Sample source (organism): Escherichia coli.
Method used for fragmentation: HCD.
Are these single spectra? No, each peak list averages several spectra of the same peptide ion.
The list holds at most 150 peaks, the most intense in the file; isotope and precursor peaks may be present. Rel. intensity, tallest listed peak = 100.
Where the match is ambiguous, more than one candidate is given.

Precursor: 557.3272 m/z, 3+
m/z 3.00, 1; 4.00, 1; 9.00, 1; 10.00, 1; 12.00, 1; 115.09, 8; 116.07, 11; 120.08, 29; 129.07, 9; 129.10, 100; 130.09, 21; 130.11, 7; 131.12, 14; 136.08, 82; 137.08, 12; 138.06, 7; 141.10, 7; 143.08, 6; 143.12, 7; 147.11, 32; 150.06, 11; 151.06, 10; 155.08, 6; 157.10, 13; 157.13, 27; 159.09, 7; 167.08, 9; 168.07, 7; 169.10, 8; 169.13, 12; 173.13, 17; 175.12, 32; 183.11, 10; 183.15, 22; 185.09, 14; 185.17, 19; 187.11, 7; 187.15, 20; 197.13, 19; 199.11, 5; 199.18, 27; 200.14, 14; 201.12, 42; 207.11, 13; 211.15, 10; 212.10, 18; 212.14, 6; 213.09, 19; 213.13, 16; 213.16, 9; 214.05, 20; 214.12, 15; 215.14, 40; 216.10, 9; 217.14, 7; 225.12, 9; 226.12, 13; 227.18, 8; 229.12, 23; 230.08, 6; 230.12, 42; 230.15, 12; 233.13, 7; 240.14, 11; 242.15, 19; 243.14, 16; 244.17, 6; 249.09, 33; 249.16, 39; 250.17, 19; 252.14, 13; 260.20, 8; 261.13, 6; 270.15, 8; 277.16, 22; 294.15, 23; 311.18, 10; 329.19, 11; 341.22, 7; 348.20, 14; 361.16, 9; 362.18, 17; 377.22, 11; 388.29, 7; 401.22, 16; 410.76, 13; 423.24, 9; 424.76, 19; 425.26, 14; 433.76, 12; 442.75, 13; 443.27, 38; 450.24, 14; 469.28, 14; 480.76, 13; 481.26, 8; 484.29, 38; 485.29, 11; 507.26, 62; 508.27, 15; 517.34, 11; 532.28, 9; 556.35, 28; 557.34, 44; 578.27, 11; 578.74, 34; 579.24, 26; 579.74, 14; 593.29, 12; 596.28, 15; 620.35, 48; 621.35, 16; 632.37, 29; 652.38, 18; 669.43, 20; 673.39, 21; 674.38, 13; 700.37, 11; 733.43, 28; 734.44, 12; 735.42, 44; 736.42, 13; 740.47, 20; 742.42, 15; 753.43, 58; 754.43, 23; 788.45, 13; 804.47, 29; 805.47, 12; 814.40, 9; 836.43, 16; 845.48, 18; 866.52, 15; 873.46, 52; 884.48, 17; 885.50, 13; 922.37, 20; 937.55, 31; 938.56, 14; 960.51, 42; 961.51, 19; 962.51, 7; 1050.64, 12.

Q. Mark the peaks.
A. 147.11 is y1 | 294.15 is y2 | 450.24 is y4 | 507.26 is y5 | 620.35 is y6 | 733.43 is y7 | 804.47 is y8 | 484.29 is b5 | 652.38 is b7 | 753.43 is b8 | 377.22 is b8 2+ | 866.52 is b9 | 433.76 is b9 2+ | 937.55 is b10 | 469.28 is b10 2+ | 1050.64 is b11 | 129.10 is y1-H2O | 130.09 is y1-NH3 | 230.15 is y2-CH4SO | 443.27 is y5-CH4SO | 556.35 is y6-CH4SO | 669.43 is y7-CH4SO | 740.47 is y8-CH4SO | 240.14 is b2-NH3 | 120.08 is b2-H2O 2+ | 735.42 is b8-H2O | 424.76 is b9-H2O 2+ | 557.34 is parent 3+ | 214.12 is internal-GGV | 252.14 is internal-PAT-H2O | 270.15 is internal-PAT | 341.22 is internal-IIGG | 361.16 is internal-GGVM[Oxidation] | 130.11 is y1-H2O M+1 | 425.26 is b9-H2O 2+ M+1 | 485.29 is b5 M+1 | 508.27 is y5 M+1 | 621.35 is y6 M+1 | 734.44 is y7 M+1 | 736.42 is b8-H2O M+1 | 754.43 is b8 M+1 | 805.47 is y8 M+1 | 938.56 is b10 M+1

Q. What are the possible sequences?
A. KQGAVPATIAIIGGVM[Oxidation]K
Conf.: 99%

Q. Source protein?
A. Pseudouridine-5'-phosphate glycosidase (psuG, P33025), residues 57 to 73.